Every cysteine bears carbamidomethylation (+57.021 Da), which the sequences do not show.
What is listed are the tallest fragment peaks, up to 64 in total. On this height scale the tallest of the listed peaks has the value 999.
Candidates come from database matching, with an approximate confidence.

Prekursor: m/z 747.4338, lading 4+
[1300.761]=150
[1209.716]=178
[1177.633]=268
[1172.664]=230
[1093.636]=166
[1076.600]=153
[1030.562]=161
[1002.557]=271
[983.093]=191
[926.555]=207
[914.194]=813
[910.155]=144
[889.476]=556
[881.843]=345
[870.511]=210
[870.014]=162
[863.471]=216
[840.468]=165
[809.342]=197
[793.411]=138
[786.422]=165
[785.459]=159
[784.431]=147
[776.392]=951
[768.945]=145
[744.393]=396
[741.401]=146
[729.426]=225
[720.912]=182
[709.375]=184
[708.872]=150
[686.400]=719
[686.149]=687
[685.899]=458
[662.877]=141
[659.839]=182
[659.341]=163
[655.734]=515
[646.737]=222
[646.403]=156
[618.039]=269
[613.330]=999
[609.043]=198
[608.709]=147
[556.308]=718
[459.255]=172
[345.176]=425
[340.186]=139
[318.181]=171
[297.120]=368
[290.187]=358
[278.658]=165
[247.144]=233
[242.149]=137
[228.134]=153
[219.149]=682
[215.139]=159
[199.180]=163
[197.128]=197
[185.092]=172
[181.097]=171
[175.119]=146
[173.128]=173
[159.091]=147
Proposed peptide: VFPPELVEQLGIKHVKGILLYGPPGTGK
Conf.: very likely
PTMs: none; Theoretical neutral mass: 2985.7055 Da; Species: Drosophila melanogaster; Order not shown by the fragments: V1-F2, P4-K13, H14-V15, G17-I18, P24-K28
Peak labels:
[1300.761]=150 y13
[1209.716]=178 unassigned
[1177.633]=268 unassigned
[1172.664]=230 y12
[1093.636]=166 unassigned
[1076.600]=153 unassigned
[1030.562]=161 unassigned
[1002.557]=271 y10
[983.093]=191 unassigned
[926.555]=207 unassigned
[914.194]=813 y26+++
[910.155]=144 unassigned
[889.476]=556 y9
[881.843]=345 y25+++
[870.511]=210 unassigned
[870.014]=162 unassigned
[863.471]=216 unassigned
[840.468]=165 unassigned
[809.342]=197 unassigned
[793.411]=138 unassigned
[786.422]=165 unassigned
[785.459]=159 unassigned
[784.431]=147 unassigned
[776.392]=951 y8
[768.945]=145 y15++
[744.393]=396 unassigned
[741.401]=146 unassigned
[729.426]=225 unassigned
[720.912]=182 unassigned
[709.375]=184 unassigned
[708.872]=150 unassigned
[686.400]=719 y26++++ iso2
[686.149]=687 y26++++ iso1
[685.899]=458 y26++++
[662.877]=141 unassigned
[659.839]=182 unassigned
[659.341]=163 unassigned
[655.734]=515 unassigned
[646.737]=222 unassigned
[646.403]=156 unassigned
[618.039]=269 unassigned
[613.330]=999 y7
[609.043]=198 unassigned
[608.709]=147 unassigned
[556.308]=718 y6
[459.255]=172 y5
[345.176]=425 y4-NH3
[340.186]=139 internal PEL
[318.181]=171 unassigned
[297.120]=368 unassigned
[290.187]=358 unassigned
[278.658]=165 y6++
[247.144]=233 b2
[242.149]=137 unassigned
[228.134]=153 unassigned
[219.149]=682 a2
[215.139]=159 unassigned
[199.180]=163 unassigned
[197.128]=197 unassigned
[185.092]=172 unassigned
[181.097]=171 unassigned
[175.119]=146 unassigned
[173.128]=173 unassigned
[159.091]=147 unassigned

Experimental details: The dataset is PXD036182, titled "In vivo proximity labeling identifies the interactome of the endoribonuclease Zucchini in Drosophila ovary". The specimen is from Drosophila melanogaster. Digestion protease: trypsin. Acquisition details: instrument Orbitrap Eclipse, fragmentation HCD.